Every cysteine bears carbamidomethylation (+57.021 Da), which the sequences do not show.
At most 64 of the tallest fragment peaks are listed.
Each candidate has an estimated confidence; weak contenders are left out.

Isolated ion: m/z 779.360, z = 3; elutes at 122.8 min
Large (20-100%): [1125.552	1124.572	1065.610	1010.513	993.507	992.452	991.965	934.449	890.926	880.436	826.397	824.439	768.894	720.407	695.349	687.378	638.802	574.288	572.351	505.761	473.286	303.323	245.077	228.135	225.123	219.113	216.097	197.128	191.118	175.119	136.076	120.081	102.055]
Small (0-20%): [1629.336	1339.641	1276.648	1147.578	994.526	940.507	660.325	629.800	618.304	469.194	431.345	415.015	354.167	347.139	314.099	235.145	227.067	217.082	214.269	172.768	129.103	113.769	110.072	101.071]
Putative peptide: (-17.03)-QLEDSEDFLEHWHDVAGGIR
Probability: 0.99
Mods: cyclisation to pyroglutamate on the N-terminus | Formula: C103H146N28O35 | Theoretical neutral mass: 2335.0505 Da | Share of listed intensity explained: 61% | Backbone bonds with an ion: 15 of 19 | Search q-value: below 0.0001 | Stretches of unproven order: Q1-L2, A16-I19
What each peak is:
y9-NH3: 993.507
y14++: 826.397
a2: 197.128
y16++: 934.449
y17++: 991.965
imm F: 120.081
imm E: 102.055
y9: 1010.513
y8: 824.439
y7: 687.378
y10++: 574.288
y1: 175.119
b2: 225.123
y13++: 768.894
int ED: 245.077
y12++: 695.349
y15++: 890.926
y11++: 638.802
y6: 572.351
y5: 473.286
y9++: 505.761
int VAG: 228.135
y10: 1147.578
imm H: 110.072
int SE: 217.082
imm Q: 101.071
y11-H2O++: 629.800
b3: 354.167
int ED-H2O: 227.067
b4: 469.194

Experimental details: Digestion enzyme: trypsin. MS2 fragmentation method: HCD.